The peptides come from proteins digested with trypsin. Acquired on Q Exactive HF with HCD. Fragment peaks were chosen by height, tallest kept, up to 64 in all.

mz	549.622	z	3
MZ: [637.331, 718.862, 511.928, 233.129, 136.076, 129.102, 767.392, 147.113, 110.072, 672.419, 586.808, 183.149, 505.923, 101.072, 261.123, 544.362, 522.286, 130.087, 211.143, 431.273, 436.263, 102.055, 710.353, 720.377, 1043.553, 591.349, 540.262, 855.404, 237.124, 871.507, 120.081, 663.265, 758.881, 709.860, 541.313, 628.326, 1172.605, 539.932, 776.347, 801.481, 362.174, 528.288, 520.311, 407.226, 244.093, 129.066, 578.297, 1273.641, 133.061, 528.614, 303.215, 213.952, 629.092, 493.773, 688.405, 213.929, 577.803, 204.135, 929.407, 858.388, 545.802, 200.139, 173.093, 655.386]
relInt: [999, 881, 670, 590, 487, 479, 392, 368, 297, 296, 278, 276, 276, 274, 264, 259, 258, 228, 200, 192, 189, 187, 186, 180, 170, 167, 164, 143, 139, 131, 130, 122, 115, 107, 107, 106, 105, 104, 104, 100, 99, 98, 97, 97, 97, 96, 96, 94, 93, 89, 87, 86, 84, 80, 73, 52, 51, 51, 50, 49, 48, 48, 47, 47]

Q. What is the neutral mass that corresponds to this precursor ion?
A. A neutral mass of 1645.844 Da follows from (m/z − 1.00728) × 3.

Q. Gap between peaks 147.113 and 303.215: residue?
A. Subtraction gives 156.102, which matches the residue mass of arginine (R) (156.101).

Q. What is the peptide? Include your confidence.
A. LPYTEGDAQQLQRK - 99%

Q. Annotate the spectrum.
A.
Imm-Q: 101.072
Imm-E: 102.055
y1-H2O: 129.102
y1-NH3: 130.087
Imm-Y: 136.076
y1: 147.113
a2: 183.149
b2: 211.143
internal-PY-CO: 233.129
internal-GDA: 244.093
internal-PY: 261.123
y2: 303.215
internal-PYT: 362.174
y3: 431.273
y7²⁺: 436.263
y8²⁺: 493.773
y13³⁺: 511.928
y9²⁺: 522.286
y4: 544.362
y10-H2O²⁺: 577.803
y10-NH3²⁺: 578.297
y10²⁺: 586.808
y11-H2O²⁺: 628.326
y11²⁺: 637.331
y5-NH3: 655.386
internal-PYTEGD: 663.265
y5: 672.419
y12-H2O²⁺: 709.860
y12-NH3²⁺: 710.353
y12²⁺: 718.862
y13-NH3²⁺: 758.881
y13²⁺: 767.392
b7: 776.347
y7: 871.507
y9: 1043.553
y10: 1172.605
y11: 1273.641